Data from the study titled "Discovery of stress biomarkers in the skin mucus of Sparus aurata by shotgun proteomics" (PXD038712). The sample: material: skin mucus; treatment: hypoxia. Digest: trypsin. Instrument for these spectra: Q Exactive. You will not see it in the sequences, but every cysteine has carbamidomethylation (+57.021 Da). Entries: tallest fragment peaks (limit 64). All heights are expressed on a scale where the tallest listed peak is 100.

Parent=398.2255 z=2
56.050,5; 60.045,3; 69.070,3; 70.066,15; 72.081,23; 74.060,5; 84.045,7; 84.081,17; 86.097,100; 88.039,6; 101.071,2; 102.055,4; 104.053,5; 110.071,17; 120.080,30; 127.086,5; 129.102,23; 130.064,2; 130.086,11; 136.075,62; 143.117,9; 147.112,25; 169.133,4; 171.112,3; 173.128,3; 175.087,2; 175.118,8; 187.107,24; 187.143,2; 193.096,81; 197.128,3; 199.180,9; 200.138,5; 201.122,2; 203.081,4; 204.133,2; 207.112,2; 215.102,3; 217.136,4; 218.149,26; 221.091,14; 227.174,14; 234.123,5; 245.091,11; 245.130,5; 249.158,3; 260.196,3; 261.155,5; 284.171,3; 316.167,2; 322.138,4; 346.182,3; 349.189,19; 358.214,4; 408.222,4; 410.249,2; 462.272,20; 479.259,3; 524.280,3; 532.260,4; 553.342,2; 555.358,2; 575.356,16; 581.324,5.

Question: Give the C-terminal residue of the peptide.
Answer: The residue is lysine (K).

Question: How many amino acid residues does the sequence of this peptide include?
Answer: Length: 7 residues.

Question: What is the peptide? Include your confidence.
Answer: GYILMAK, high, 99%

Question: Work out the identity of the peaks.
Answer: 84.081 imm(K-17), 86.097 imm(L/I), 104.053 imm(M), 129.102 y1-18, 130.086 y1-17, 136.075 imm(Y), 147.112 y1, 193.096 a2, 199.180 int IL-28, 200.138 y2-18, 201.122 y2-17, 203.081 b2-18, 217.136 int LM-28, 218.149 y2, 221.091 b2, 227.174 int IL, 245.130 int LM, 316.167 b3-18, 349.189 y3, 358.214 int ILM, 462.272 y4, 575.356 y5
Likely also present: RPVGASFAFGGK, charge 3, m/z 398.55; its peaks: 204.133 y2, 261.155 y3, 408.222 y4, 410.249 b4, 479.259 y5